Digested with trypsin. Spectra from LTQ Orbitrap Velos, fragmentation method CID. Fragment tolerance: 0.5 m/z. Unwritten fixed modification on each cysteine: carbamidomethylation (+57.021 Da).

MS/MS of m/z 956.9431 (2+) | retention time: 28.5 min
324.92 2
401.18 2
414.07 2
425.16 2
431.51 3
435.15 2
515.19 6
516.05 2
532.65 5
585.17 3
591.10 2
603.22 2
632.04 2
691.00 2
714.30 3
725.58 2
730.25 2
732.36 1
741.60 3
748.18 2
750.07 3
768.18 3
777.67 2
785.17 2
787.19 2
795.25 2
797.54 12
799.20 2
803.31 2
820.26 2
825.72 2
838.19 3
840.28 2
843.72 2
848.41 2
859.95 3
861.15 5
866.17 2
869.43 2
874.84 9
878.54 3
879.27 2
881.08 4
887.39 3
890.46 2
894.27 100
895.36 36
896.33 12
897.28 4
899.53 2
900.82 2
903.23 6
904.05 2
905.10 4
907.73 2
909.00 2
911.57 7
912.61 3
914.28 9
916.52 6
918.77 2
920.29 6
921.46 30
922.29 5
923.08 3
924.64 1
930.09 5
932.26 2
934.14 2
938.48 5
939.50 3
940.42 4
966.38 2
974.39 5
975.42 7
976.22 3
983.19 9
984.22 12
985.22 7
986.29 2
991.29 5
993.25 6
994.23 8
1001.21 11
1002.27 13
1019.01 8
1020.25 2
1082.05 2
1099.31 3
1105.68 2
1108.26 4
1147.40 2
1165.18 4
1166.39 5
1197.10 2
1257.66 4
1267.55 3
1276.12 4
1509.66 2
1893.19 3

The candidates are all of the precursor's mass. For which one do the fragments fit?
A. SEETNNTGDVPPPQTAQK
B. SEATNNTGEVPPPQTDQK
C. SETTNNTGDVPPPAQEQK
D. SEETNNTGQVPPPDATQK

SETTNNTGDVPPPAQEQK (C). Matched ions (b and y): 2 for A, 3 for B, 13 for C and 1 for D.

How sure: very high
Fragment ions:
y5-H2O 585.17
y5 603.22
b7-H2O 730.25
b7 748.18
b8-H2O 787.19
y7 797.54
y8 894.27
y8 M+1 895.36
b9-NH3 903.23
b9-NH3 M+1 904.05
b9 920.29
y9-H2O 975.42
y9-H2O M+1 976.22
a10 991.29
y9 993.25
b10-H2O 1001.21
b10-NH3 1002.27
b10 1019.01
b11-NH3 1099.31
y10 1108.26
y11-H2O 1147.40